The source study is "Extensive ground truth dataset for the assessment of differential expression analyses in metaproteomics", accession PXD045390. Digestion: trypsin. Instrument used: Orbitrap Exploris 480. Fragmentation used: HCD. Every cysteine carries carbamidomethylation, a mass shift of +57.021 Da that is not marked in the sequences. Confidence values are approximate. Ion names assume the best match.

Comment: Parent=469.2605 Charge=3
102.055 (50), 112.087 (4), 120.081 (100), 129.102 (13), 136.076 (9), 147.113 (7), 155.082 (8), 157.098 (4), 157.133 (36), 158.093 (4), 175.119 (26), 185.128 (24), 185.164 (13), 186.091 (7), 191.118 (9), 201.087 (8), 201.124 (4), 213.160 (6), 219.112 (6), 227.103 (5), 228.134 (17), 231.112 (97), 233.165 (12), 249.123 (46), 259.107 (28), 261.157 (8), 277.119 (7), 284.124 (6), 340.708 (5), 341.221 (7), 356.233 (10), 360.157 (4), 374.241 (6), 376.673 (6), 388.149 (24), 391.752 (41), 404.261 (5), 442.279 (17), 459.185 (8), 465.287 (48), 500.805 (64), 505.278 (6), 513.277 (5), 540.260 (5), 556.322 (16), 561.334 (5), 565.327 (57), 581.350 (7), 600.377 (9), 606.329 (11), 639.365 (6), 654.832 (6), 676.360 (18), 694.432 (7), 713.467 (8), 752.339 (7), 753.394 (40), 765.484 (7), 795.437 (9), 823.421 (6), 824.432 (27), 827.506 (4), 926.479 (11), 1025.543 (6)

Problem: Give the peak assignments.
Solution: y1 = 175.119, y4 = 442.279, y6++ = 356.233, y7++ = 391.752, y8++ = 465.287, y9++ = 500.805, y10++ = 565.327, b2 = 277.119, y1-NH3 = 158.093, y5-NH3 = 581.350, y6-NH3 = 694.432, y10-H2O++ = 556.322, b2-H2O = 259.107, b3-H2O = 388.149, b4-H2O = 459.185, a1 = 102.055, a2 = 249.123, internal AI-CO = 157.133, internal AI = 185.128, internal AF-CO = 191.118, internal EA = 201.087, internal AF = 219.112, Imm-R-NH3 = 112.087, Imm-F = 120.081

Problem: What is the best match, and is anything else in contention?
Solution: EFEAFAIRPVAR 99%
Further peaks fit a co-eluting peptide: VGPEVMDYLTKR (3+), giving b2 = 157.098, y3 = 404.261, y6 = 795.437, y7 = 926.479, y8 = 1025.543